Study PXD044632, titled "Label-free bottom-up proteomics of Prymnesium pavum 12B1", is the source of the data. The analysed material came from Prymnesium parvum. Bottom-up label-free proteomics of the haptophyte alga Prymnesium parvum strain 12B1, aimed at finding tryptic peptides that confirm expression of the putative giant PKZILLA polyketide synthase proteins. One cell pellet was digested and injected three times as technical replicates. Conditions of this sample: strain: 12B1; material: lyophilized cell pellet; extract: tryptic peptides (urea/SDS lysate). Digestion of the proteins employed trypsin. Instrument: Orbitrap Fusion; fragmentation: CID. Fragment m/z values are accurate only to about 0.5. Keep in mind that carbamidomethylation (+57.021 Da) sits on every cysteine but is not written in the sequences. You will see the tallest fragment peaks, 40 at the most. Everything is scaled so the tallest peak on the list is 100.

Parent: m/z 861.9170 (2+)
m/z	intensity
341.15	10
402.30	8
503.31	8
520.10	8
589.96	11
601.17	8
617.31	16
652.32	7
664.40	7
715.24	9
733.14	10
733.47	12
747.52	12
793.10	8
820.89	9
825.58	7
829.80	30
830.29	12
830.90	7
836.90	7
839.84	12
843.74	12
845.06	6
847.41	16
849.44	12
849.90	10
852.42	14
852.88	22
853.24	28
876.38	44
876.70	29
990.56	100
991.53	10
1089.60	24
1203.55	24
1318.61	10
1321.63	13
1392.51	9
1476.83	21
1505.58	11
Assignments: y4 = 402.30, y6 = 664.40, y8 = 876.38, y9 = 990.56, y10 = 1089.60, y11 = 1203.55, y12 = 1318.61, y14 = 1476.83, b5 = 520.10, b7 = 733.47, b8 = 847.41, b12 = 1321.63, b13 = 1392.51, b14 = 1505.58, b5-NH3 = 503.31, b6-NH3 = 617.31, b7-H2O = 715.24, b8-NH3 = 830.29, precursor-H2O²⁺ = 853.24, y9 iso1 = 991.53
Sequence: M(+15.99)VGTDNVNPDYVALAK
Chance of being right: 0.99
Alternatives: none close
Modified residues: oxidation on M1 | Chemical formula: C74H119N19O26S | Error: -5.8 ppm | Matched intensity: 62% | Species: Prymnesium parvum | Residues the ladder does not order: M1-V2, G3-T4, P9-D10, Y11-V12, A15-K16